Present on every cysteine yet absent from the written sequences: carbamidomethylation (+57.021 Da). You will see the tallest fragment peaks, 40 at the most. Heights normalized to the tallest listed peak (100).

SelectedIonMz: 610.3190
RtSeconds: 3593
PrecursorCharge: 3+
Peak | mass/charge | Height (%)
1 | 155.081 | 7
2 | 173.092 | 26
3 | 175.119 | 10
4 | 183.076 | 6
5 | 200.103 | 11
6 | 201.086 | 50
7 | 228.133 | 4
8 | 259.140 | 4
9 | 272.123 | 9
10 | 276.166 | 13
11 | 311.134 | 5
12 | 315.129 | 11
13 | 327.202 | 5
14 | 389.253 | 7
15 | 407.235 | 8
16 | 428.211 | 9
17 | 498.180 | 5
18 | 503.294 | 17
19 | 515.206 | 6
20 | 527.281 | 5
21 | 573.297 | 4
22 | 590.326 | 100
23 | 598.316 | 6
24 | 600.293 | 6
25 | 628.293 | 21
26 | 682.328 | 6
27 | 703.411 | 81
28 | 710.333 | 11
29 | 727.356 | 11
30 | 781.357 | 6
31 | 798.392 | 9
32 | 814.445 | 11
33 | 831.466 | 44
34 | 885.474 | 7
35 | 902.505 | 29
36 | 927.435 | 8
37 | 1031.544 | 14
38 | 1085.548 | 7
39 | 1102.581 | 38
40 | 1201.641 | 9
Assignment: AEAENLVAEAQLSNITR 0.99
PTMs: none; Elemental formula: C76H129N23O29; Theoretical neutral mass: 1827.9327 Da; Backbone bonds with an ion: 14 of 16; Source protein: Sphingolipid long chain base-responsive protein LSP1 (SMACR_05820, A0A8S8ZLU1); Protein positions: 169-185; Protein's organism: Sordaria macrospora; Precursor neutral mass: 1827.935 Da; Residues the ladder does not order: A1-E2, E4-N5
Identified fragments:
173.092  a2
175.119  y1
183.076  b2-18
200.103  AQ internal
201.086  b2
228.133  NL internal
259.140  y2-17
272.123  b3
276.166  y2
315.129  AEN internal
327.202  NLV internal
389.253  y3
407.235  y7-18^2+
428.211  AENL internal
498.180  b5-17
503.294  y4
515.206  b5
573.297  y5-17
590.326  y5
600.293  a6
628.293  b6
703.411  y6
710.333  b7-17
727.356  b7
798.392  b8
814.445  y7-17
831.466  y7
885.474  y8-17
902.505  y8
927.435  b9
1031.544  y9
1085.548  y10-17
1102.581  y10
1201.641  y11

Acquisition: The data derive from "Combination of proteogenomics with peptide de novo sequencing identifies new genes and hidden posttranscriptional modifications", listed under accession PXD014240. Taxon: Sordaria macrospora. The digesting enzyme was trypsin.